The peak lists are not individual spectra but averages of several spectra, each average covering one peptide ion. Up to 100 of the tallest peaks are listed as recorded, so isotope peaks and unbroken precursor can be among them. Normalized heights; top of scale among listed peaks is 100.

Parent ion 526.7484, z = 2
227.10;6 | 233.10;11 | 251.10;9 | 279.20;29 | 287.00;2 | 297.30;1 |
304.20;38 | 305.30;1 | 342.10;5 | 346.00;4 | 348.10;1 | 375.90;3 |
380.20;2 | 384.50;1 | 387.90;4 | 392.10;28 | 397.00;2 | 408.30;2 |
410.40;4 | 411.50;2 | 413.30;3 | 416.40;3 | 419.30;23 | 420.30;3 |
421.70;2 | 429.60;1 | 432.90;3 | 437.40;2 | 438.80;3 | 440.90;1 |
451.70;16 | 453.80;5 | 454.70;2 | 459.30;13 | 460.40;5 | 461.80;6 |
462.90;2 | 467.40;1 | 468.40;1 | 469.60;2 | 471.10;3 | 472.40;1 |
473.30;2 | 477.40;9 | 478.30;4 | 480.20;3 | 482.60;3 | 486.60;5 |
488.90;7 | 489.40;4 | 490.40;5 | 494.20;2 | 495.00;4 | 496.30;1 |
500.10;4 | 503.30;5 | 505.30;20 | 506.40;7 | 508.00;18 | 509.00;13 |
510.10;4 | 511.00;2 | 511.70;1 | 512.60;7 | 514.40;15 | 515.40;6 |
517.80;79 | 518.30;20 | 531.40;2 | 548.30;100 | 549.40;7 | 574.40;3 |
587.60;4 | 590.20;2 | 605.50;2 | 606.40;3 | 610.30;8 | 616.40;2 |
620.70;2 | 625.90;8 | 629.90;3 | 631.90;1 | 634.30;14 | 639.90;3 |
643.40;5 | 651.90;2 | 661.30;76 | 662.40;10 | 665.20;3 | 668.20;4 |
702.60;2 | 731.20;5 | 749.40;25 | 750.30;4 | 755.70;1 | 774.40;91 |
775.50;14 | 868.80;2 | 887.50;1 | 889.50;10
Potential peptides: {"YDLLEDER": "firm"}
Modifications: none
Organism: Schizosaccharomyces pombe
Fragment matches: [(251.10, "a2"), (279.20, "b2"), (304.20, "y2"), (392.10, "b3"), (419.30, "y3"), (420.30, "y3 M+1"), (505.30, "b4"), (506.40, "b4 M+1"), (517.80, "precursor-H2O²⁺"), (548.30, "y4"), (549.40, "y4 M+1"), (634.30, "b5"), (643.40, "y5-H2O"), (661.30, "y5"), (662.40, "y5 M+1"), (749.40, "b6"), (750.30, "b6 M+1"), (774.40, "y6"), (775.50, "y6 M+1"), (889.50, "y7")]

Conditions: Origin (species): Schizosaccharomyces pombe. Precursors were fragmented using CID. Fragments were measured at unit resolution, so match them within 0.5 m/z.